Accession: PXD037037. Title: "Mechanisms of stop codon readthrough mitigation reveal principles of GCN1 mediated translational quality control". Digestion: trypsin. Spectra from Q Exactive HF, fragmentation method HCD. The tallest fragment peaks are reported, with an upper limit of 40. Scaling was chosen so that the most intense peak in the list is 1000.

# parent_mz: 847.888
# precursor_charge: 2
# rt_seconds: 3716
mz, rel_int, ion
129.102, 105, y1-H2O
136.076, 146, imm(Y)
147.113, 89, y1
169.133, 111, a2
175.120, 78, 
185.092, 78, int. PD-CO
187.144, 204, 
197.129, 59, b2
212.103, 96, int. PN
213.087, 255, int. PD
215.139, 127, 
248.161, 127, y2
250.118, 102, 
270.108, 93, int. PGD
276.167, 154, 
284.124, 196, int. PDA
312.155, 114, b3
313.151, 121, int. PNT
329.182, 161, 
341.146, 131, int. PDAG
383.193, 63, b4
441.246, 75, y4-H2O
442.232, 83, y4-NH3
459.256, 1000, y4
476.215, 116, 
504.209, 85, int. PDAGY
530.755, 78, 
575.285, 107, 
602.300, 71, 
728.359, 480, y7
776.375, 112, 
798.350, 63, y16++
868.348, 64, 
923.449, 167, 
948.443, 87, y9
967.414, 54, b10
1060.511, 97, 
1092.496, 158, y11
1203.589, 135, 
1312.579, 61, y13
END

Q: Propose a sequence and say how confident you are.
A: VPDAGYGSGYPGDPNTK
How sure: 0.99

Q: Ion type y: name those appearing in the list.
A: y1, y2, y4, y7, y9, y11, y13 and y16.

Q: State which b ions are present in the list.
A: b2, b3, b4 and b10.